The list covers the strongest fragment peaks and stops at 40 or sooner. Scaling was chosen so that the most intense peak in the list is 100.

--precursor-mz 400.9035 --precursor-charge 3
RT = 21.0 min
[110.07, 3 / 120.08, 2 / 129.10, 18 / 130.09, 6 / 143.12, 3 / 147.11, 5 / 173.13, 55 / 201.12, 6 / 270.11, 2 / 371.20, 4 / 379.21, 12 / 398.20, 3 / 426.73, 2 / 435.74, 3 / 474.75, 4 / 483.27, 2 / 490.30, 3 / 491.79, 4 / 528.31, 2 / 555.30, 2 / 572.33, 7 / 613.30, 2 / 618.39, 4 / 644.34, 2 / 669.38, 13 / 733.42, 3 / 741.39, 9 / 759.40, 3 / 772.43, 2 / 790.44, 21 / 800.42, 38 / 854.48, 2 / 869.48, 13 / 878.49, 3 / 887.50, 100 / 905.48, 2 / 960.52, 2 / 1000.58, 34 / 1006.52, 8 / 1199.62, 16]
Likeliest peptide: SILPGDKTNKK
Match confidence: 0.99
Calculated mass: 1199.6874 Da
Explained intensity: 66%
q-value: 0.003
Taxon: Homo sapiens
Stretches of unproven order: S1-I2, T8-K10
Fragment ions:
[110.07, 3 <n/a> / 120.08, 2 <n/a> / 129.10, 18 <y1-H2O> / 130.09, 6 <y1-NH3> / 143.12, 3 <n/a> / 147.11, 5 <y1> / 173.13, 55 <a2> / 201.12, 6 <b2> / 270.11, 2 <PGD internal> / 371.20, 4 <n/a> / 379.21, 12 <n/a> / 398.20, 3 <PGDK internal> / 426.73, 2 <n/a> / 435.74, 3 <n/a> / 474.75, 4 <n/a> / 483.27, 2 <n/a> / 490.30, 3 <y4> / 491.79, 4 <y9-H2O 2+> / 528.31, 2 <n/a> / 555.30, 2 <n/a> / 572.33, 7 <n/a> / 613.30, 2 <PGDKTN internal> / 618.39, 4 <y5> / 644.34, 2 <n/a> / 669.38, 13 <n/a> / 733.42, 3 <y6> / 741.39, 9 <n/a> / 759.40, 3 <n/a> / 772.43, 2 <y7-H2O> / 790.44, 21 <y7> / 800.42, 38 <n/a> / 854.48, 2 <n/a> / 869.48, 13 <y8-H2O> / 878.49, 3 <n/a> / 887.50, 100 <y8> / 905.48, 2 <n/a> / 960.52, 2 <n/a> / 1000.58, 34 <y9> / 1006.52, 8 <n/a> / 1199.62, 16 <n/a>]

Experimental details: Derived from Homo sapiens. Sample details: material: primary tumor tissue (colon); clinical group: colorectal adenocarcinoma; extract: HLA class I peptides (W6/32 immunoprecipitation). The workflow contained no protease digestion step. Spectra were acquired on Orbitrap Ascend.